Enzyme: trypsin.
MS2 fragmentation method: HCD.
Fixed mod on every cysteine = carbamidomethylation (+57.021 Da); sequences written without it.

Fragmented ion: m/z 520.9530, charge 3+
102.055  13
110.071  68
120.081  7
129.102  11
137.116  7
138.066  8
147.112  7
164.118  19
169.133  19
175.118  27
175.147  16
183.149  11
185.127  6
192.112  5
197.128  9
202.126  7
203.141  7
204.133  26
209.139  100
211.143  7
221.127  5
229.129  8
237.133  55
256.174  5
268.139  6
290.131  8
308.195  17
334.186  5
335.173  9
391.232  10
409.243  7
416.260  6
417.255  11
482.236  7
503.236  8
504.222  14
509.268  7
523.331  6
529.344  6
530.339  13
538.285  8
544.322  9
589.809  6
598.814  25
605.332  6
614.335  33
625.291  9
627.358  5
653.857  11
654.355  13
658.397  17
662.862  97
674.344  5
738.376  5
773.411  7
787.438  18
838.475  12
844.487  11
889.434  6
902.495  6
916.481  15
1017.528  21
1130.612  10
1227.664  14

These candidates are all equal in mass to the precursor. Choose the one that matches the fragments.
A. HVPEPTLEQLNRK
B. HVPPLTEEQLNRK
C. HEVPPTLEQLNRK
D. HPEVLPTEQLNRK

It is B, HVPPLTEEQLNRK.

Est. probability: 0.99
Marked peaks: 102.055 (immonium E); 110.071 (immonium H); 129.102 (y1-H2O); 147.112 (y1); 169.133 (internal VP-CO); 183.149 (internal PL-CO); 197.128 (internal VP); 209.139 (a2); 211.143 (internal PL); 237.133 (b2); 308.195 (internal PPL); 334.186 (b3); 409.243 (internal PPLT); 417.255 (y3); 509.268 (y8^2+); 530.339 (y4); 538.285 (internal PPLTE); 544.322 (b5); 605.332 (y10-H2O^2+); 614.335 (y10^2+); 627.358 (b6-H2O); 653.857 (y11-H2O^2+); 654.355 (y11-H2O^2+ isotope); 658.397 (y5); 662.862 (y11^2+); 787.438 (y6); 916.481 (y7); 1017.528 (y8); 1130.612 (y9); 1227.664 (y10)